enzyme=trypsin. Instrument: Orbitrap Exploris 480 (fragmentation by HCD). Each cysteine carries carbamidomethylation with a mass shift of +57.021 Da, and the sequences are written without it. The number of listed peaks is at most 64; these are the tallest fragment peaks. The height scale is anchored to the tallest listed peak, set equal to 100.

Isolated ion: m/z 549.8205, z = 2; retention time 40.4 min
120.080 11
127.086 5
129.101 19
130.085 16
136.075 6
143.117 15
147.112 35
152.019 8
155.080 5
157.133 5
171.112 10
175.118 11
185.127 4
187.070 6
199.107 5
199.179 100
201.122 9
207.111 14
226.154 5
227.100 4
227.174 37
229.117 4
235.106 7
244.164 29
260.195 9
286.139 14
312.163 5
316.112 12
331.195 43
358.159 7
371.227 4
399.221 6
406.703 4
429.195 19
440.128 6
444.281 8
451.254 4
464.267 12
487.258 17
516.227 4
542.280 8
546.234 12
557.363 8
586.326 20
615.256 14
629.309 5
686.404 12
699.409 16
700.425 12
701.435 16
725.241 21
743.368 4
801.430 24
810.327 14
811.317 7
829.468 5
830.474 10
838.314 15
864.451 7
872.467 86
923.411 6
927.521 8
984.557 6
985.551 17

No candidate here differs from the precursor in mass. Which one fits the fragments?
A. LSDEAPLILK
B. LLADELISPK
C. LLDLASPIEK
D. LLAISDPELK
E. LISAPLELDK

B. Matched ions (b and y): 5 for A, 11 for B, 4 for C, 6 for D and 4 for E.

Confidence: near certain, 99%
Peak identities: a2 at 199.179; y8 at 872.467; y3 at 331.195; b2 at 227.174; y1 at 147.112; y2 at 244.164; y7 at 801.430; y1-H2O at 129.101; LADE internal at 429.195; y9 at 985.551; y1-NH3 at 130.085; ADE internal at 316.112; y6 at 686.404; IS internal at 201.122; b5 at 542.280; y4 at 444.281; y5 at 557.363; DEL internal at 358.159; AD internal at 187.070; LA-CO internal at 157.133; y2-H2O at 226.154; LA internal at 185.127